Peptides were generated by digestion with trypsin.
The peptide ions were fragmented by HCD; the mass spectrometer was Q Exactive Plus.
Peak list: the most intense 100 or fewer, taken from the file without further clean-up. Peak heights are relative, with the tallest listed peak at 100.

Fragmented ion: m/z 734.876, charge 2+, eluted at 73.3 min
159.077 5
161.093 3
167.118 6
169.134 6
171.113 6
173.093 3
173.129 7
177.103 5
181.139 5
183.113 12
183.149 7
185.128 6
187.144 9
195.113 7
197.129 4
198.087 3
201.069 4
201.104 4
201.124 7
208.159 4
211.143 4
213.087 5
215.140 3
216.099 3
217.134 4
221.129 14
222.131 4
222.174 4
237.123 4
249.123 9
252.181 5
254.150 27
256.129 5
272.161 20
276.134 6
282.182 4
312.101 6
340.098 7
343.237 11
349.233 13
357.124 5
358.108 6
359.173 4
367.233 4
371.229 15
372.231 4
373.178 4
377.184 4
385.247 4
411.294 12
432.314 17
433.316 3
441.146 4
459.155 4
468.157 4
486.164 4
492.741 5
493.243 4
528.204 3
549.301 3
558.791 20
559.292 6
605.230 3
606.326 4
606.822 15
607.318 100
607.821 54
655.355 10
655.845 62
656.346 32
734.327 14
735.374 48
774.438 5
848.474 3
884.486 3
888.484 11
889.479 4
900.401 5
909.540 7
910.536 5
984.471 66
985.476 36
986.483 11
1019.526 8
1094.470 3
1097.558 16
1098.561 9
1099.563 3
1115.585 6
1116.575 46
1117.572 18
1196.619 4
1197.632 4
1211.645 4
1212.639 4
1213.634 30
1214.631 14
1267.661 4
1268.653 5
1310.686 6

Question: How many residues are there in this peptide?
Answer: 13 residues.

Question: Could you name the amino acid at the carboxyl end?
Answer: R (arginine).

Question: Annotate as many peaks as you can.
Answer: 185.128: y1 +R[+10.0083]; 411.294: y3 +LL; 774.438: y6 +FTD; 888.484: y7 +N; 1019.526: y8 +M; 1116.575: y9 +P; 558.791: y9^2; 1213.634: y10 +P; 607.318: y10^2; 1310.686: y11 +P; 655.845: y11^2; 159.077: b2 +SA; 256.129: b3 +P; 167.118: y1-H2O; 559.292: y9^2 isotope; 607.821: y10^2 isotope; 656.346: y11^2 isotope; 1117.572: y9 isotope; 1214.631: y10 isotope

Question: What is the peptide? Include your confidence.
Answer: SAPPPMNFTDLLR[+10.0083] (near certain)

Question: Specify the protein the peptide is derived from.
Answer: Protein SPT2 homolog (SPTY2D1, Q68D10), residues 162 to 174.